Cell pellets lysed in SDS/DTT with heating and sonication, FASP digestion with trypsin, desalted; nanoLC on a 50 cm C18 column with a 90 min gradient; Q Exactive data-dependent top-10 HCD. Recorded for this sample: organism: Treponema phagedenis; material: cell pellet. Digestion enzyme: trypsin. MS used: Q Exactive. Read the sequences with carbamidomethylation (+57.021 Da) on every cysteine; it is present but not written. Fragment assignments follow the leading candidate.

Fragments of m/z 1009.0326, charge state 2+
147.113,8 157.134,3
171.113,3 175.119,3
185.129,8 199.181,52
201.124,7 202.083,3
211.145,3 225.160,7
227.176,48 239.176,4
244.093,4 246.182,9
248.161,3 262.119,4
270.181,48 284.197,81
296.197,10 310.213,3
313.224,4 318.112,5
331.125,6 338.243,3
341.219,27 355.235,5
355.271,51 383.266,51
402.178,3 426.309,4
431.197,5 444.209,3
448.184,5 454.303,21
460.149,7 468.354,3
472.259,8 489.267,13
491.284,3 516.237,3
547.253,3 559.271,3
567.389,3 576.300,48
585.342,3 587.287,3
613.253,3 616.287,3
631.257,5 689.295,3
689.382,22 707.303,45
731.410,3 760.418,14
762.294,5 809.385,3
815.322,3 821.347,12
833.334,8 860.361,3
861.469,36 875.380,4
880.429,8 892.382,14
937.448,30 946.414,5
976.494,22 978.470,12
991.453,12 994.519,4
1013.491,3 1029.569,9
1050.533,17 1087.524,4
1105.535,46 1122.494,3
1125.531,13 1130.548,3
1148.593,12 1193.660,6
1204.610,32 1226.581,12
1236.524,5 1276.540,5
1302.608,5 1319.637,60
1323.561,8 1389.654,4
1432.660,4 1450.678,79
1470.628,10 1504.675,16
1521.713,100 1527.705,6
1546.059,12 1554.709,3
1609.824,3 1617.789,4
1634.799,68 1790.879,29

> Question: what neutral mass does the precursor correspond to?
Neutral mass: 2016.051 Da; formula: (m/z − 1.00728) × 2.

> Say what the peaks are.
mz,ion
147.113,y_1
246.182,y_2
489.267,y_4
576.300,y_5
689.382,y_6
760.418,y_7
861.469,y_8
976.494,y_9
1105.535,y_10
1204.610,y_11
1319.637,y_12
1450.678,y_13
1521.713,y_14
1634.799,y_15
1790.879,y_17
227.176,b_2
284.197,b_3
383.266,b_4
567.389,b_6
559.271,y_5-NH3
1087.524,y_10-H2O
1302.608,y_12-NH3
1432.660,y_13-H2O
1504.675,y_14-NH3
809.385,y_15-NH3++
199.181,a_2
355.271,a_4
157.134,int(IA-CO)
171.113,int(IG)
185.129,int(IA)
201.124,int(LS)
202.083,int(SN)
244.093,int(NE)
270.181,int(IGV)
318.112,int(AMD)
331.125,int(SNE)
341.219,int(GVIA)
431.197,int(IAMD)
444.209,int(LSNE)

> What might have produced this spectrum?
IIGVIAMDVEDTALSNEVK
Estimated probability: 0.99
Close rivals: none found

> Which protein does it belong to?
Cache domain protein (TPHV1_210084, A0A0B7GYV9, Treponema phagedenis), residues 197 to 215.

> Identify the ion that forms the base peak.
That peak, m/z 1521.713, is y_14: the last 14 residues (AMDVEDTALSNEVK), charge 1+.

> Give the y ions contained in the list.
y1, y2, y4, y5, y6, y7, y8, y9, y10, y11, y12, y13, y14, y15 and y17.